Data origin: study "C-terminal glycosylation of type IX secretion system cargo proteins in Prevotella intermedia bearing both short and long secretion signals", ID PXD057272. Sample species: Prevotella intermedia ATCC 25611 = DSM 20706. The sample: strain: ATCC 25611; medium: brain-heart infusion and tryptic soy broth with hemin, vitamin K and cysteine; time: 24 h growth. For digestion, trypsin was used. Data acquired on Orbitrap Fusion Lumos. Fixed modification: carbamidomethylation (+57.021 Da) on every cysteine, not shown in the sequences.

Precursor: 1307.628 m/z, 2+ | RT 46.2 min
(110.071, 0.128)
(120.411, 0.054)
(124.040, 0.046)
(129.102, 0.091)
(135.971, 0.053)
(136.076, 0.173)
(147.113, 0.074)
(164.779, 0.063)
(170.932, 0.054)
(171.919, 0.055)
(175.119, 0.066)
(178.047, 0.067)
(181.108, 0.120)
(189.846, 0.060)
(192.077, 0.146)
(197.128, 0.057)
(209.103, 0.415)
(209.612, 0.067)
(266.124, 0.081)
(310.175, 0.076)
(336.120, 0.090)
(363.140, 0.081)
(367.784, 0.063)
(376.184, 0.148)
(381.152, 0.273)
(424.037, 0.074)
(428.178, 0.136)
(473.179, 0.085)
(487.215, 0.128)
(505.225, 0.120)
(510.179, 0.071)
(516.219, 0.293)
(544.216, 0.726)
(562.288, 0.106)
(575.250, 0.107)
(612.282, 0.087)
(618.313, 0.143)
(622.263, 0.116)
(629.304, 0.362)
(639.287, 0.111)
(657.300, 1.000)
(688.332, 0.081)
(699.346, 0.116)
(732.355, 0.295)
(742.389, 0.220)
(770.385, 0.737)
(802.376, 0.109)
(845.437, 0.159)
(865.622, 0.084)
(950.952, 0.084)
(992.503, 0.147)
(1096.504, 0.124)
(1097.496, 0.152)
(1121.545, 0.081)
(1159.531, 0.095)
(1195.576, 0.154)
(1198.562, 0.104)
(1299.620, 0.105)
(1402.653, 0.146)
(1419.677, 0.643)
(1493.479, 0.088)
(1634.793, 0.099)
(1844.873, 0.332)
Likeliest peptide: AHGDYILPDNVPSNEFLNLENDK, high, 99%
Mods: none
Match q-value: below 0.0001
Protein match: Methionine--tRNA ligase (metG, A0A2M8TIC0)
Protein positions: 317-339
Taxon: Prevotella intermedia
Precursor neutral mass: 2613.241 Da
Stretches of unproven order: A1-H2, P8-N10, P12-N14, N21-D22
Assignments: 110.071 H immonium, 129.102 y1-H2O, 136.076 Y immonium, 147.113 y1, 181.108 a2, 197.128 VP internal, 209.103 b2, 266.124 b3, 336.120 GDY internal, 363.140 b4-H2O, 376.184 y3, 381.152 b4, 428.178 PSNE internal, 473.179 HGDY internal, 487.215 y4-H2O, 505.225 y4, 516.219 a5, 544.216 b5, 575.250 PSNEF internal, 618.313 y5, 629.304 a6, 639.287 b6-H2O, 657.300 b6, 688.332 PSNEFL internal, 732.355 y6, 742.389 a7, 770.385 b7, 845.437 y7, 992.503 y8, 1096.504 b10, 1121.545 y9, 1195.576 b11, 1402.653 y12-NH3, 1419.677 y12, 1844.873 y16